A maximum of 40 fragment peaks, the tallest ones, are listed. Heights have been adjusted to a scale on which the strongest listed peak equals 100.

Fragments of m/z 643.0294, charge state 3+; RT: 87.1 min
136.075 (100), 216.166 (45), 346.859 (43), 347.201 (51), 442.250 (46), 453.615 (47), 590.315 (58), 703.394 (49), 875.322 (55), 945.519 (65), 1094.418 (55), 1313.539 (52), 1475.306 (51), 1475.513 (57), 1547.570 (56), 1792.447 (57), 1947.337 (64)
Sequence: KLEELVGNVELLEEGKK (90%)
Mods: none; Chemical formula: C85H147N21O29; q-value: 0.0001; Protein: Myosin, heavy chain 11a, smooth muscle (MYH11, A0A671WNR2); Protein positions: 1372-1388; Species: Sparus aurata
Fragment assignments: y8 = 945.519 | y5 = 590.315 | y6 = 703.394 | b8++ = 442.250

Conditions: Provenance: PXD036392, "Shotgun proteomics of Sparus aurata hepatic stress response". Derived from Sparus aurata. Experimental condition: material: liver; trial: overcrowding; time: 54 days. Cleavage enzyme: trypsin. MS used: Q Exactive.